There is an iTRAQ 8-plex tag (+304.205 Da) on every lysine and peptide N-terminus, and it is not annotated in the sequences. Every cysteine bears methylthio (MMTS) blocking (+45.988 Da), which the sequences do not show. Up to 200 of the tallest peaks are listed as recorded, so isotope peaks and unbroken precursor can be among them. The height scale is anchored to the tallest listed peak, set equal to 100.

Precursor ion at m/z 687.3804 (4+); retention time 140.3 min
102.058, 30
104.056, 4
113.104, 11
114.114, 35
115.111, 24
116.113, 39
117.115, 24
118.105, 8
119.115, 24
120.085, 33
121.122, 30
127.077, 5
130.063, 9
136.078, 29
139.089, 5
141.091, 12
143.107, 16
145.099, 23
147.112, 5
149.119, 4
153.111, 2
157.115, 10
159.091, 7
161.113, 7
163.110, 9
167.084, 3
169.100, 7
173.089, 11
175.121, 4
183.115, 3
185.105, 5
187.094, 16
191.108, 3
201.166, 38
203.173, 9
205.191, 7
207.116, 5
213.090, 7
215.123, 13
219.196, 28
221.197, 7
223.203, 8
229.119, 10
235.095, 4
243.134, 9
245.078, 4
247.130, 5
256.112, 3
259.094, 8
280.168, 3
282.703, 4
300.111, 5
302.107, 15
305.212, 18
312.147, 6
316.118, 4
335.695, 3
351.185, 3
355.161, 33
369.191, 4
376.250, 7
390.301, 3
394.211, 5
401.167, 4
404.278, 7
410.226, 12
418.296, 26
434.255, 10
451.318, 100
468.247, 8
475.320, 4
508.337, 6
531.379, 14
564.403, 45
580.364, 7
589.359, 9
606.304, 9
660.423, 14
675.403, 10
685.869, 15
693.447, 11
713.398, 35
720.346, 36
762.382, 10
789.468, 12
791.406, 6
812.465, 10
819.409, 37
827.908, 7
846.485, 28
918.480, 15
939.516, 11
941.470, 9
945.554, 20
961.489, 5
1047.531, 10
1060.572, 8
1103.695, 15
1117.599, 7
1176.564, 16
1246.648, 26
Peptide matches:
#1 EGDNVVEEPAADIPSLLELK: secure, 99%
Chemical formula: C107[13C]14H200N28[15N]2O41
Calculated mass: 2745.4898 Da
Cleavages seen: 11 of 19
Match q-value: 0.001
Order not shown by the fragments: G2-D3, P9-I13, P14-L17
Ions assigned:
y_1	451.32
y_2	564.40
tag reporter	116.11
b_5	819.41
b_4	720.35
tag reporter	114.11
PAAD internal	355.16
tag reporter	121.12
tag reporter	117.12
tag reporter	119.12
tag reporter	115.11
whole tag	305.21
b_8	1176.56
b_6	918.48
y_7	1103.70
y_3	693.45
tag reporter	113.10
b_1	434.26
b_7	1047.53
b_3	606.30
PAADI internal	468.25
tag reporter	118.11
y_2^2	282.70

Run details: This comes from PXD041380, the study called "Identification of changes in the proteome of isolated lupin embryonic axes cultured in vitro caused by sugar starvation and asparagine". The study's record names Lupinus albus and Lupinus mutabilis. The study asks how sugar starvation and asparagine feeding change the proteome of lupin embryonic axes, with a focus on lipid breakdown, peroxisomes and autophagy. Embryonic axes of white lupin and Andean lupin were isolated from imbibed seeds and cultured for 96 h in the dark on Heller medium with or without 60 mM sucrose, each with or without 35 mM asparagine. Proteins were compared by multiplexed iTRAQ labelling in three independent experiments. Axes ground in liquid nitrogen, Tris buffer extraction, TCA/acetone precipitation, FASP digestion, iTRAQ 8plex labelling, pooled, high-pH reversed-phase fractionation (25 fractions), LC-MS/MS on Q Exactive. Experimental condition: material: embryonic axes; time: 96 h in vitro culture; medium: Heller medium. The digesting enzyme was trypsin. What were the spectra measured on? Q Exactive.